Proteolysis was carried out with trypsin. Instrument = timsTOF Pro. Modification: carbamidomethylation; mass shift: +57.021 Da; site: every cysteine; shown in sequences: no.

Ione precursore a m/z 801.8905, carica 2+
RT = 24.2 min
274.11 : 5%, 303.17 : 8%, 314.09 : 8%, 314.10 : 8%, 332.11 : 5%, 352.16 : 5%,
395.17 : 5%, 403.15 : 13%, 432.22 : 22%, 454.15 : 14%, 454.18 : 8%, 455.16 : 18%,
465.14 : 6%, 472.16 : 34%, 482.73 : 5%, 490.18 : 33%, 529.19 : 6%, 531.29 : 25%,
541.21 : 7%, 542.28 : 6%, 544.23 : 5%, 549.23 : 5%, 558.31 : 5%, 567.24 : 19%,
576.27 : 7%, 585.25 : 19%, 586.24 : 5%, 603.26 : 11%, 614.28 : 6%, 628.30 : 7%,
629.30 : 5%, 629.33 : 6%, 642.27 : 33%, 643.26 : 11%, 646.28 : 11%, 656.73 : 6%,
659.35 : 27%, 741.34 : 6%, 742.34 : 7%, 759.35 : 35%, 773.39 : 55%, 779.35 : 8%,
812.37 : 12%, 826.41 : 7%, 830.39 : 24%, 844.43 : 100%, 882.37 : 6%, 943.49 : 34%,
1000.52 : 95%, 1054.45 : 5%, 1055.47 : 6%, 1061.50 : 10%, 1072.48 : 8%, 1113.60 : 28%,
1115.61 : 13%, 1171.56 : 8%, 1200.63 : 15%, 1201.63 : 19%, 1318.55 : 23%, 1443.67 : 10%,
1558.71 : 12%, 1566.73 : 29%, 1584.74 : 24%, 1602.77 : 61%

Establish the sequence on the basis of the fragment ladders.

The neutral mass calculated from the precursor m/z 801.8905 and charge 2+ is 1601.766 Da.

y-ion ladder, read starting at the C-terminus, from H2O plus a proton (19.018):
y2 303.17: +284.15 = a gap (could be Q + R, in either order)
y3 432.22: +129.05 = E
y4 531.29: +99.07 = V
y5 659.35: +128.06 = Q
y6 773.39: +114.04 = N
y7 844.43: +71.04 = A
y8 943.49: +99.06 = V
y9 1000.52: +57.03 = G
y10 1113.60: +113.08 = L/I
y11 1200.63: +87.03 = S
Whole peptide (MH+) minus the last y ion: 402.14 = a stretch that the mass alone does not identify

From a start of one proton (1.007), the b ions read from the N-terminal end:
b(n) 332.11: +331.10 = a stretch that the mass alone does not identify
b(n) 403.15: +71.04 = A
b(n) 490.18: +87.03 = S
b(n) 603.26: +113.08 = L/I
b(n) 759.35: +156.09 = a gap (could be R, or G + V, in either order)
b(n) 830.39: +71.04 = A
b(n) 1072.48: +242.09 = a gap (could be N + Q, in either order)
b(n) 1171.56: +99.08 = V
Whole peptide (MH+, less water) minus the last b ion: 413.20 = a stretch that the mass alone does not identify

So far the sequence reads [331.10]ASLGVANQVE[284.15], with masses in place of the unread parts. Read L as L or I.

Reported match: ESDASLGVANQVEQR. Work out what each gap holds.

ESD accounts for the 331.10 gap (calc. 331.102).
QR accounts for the 284.15 gap (calc. 284.160).
Its calculated mass is 1601.765 Da, and the precursor gives 1601.766.

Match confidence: firm, 99%
Peak annotations: 274.11 int(SDA), 303.17 y2, 314.10 b3-H2O, 332.11 b3, 403.15 b4, 432.22 y3, 472.16 b5-H2O, 490.18 b5, 531.29 y4, 585.25 b6-H2O, 603.26 b6, 642.27 b7-H2O, 659.35 y5, 741.34 b8-H2O, 759.35 b8, 773.39 y6, 812.37 b9-H2O, 826.41 y7-H2O, 830.39 b9, 844.43 y7, 943.49 y8, 1000.52 y9, 1055.47 b11-NH3, 1072.48 b11, 1113.60 y10, 1171.56 b12, 1200.63 y11, 1201.63 y11 iso1, 1602.77 precursor